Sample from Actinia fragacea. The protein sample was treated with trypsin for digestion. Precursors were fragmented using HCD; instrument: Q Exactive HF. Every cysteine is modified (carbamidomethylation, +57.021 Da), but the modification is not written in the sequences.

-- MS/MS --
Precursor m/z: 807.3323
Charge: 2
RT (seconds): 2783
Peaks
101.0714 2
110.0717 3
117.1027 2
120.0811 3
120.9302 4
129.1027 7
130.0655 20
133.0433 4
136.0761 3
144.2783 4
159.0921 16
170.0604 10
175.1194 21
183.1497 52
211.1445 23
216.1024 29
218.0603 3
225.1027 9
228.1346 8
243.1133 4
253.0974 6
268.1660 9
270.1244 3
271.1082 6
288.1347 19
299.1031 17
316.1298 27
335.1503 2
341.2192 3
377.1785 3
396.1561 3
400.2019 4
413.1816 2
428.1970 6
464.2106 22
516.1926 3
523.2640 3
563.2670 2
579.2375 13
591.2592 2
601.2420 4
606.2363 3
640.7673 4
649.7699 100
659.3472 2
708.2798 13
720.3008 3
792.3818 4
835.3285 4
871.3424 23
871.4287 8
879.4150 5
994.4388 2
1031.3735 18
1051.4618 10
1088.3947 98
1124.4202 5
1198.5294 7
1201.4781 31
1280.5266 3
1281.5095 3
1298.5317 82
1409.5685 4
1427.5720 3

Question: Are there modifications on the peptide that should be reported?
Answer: Nope.

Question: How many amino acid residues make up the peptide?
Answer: Number of residues: 13.

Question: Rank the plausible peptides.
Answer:
#1 WEPLGCYEDSSDR: 99%

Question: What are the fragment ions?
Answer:
133.0433	imm(C(cam))
136.0761	imm(Y)
159.0921	imm(W)
175.1194	y1
183.1497	internal-PL-CO
211.1445	internal-PL
218.0603	internal-GC
268.1660	internal-PLG
288.1347	a2
316.1298	b2
377.1785	y3
413.1816	b3
428.1970	internal-PLGC
464.2106	y4
516.1926	y8++
579.2375	y5
591.2592	internal-PLGCY
601.2420	y10++
640.7673	y11-H2O++
649.7699	y11++
708.2798	y6
720.3008	internal-PLGCYE
871.3424	y7
1031.3735	y8
1088.3947	y9
1201.4781	y10
1280.5266	y11-H2O
1281.5095	y11-NH3
1298.5317	y11
1409.5685	y12-H2O
1427.5720	y12

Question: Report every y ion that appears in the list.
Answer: y1, y3, y4, y5, y6, y7, y8, y9, y10, y11 and y12.